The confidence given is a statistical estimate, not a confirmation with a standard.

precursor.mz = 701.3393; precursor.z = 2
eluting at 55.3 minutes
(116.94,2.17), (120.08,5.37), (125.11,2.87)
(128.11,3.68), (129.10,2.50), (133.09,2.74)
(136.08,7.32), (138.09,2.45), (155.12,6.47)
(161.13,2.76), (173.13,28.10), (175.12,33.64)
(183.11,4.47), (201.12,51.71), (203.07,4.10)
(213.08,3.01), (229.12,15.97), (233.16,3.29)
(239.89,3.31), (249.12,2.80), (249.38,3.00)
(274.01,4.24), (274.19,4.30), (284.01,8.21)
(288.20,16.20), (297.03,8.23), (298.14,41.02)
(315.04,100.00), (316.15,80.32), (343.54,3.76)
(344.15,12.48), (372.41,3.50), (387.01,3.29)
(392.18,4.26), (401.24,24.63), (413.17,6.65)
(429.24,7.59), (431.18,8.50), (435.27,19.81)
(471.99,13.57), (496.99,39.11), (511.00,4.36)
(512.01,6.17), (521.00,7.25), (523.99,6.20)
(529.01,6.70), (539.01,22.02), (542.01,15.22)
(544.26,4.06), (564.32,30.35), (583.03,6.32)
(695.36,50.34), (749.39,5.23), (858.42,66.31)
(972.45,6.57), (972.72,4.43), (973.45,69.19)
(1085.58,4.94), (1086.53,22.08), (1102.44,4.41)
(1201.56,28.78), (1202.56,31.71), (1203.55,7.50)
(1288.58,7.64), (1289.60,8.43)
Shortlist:
1. LSDLDYMQ(+0.98)FIR (firm, 99%)
Mods: deamidation on Q8
Chemical formula: C63H96N14O20S
Error: -0.4 ppm
Bond coverage: 10 of 10
Species: Homo sapiens
Residues whose order the peaks leave open: none
Fragment assignments: imm(F) = 120.08, imm(Y) = 136.08, a2 = 173.13, y1 = 175.12, b2-H2O = 183.11, b2 = 201.12, int. SD = 203.07, int. DL = 229.12, y2 = 288.20, b3-H2O = 298.14, b3 = 316.15, int. DLD = 344.15, int. LDY = 392.18, a4 = 401.24, b4 = 429.24, int. SDLD = 431.18, y3 = 435.27, b5 = 544.26, y4 = 564.32, y5 = 695.36, y6 = 858.42, y7 = 973.45, y8 = 1086.53, y9 = 1201.56, y9 13C = 1202.56, y10 = 1288.58, y10 13C = 1289.60

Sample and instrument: Derived from Homo sapiens. Protein digestion was performed with trypsin. The spectra were recorded with HCD fragmentation.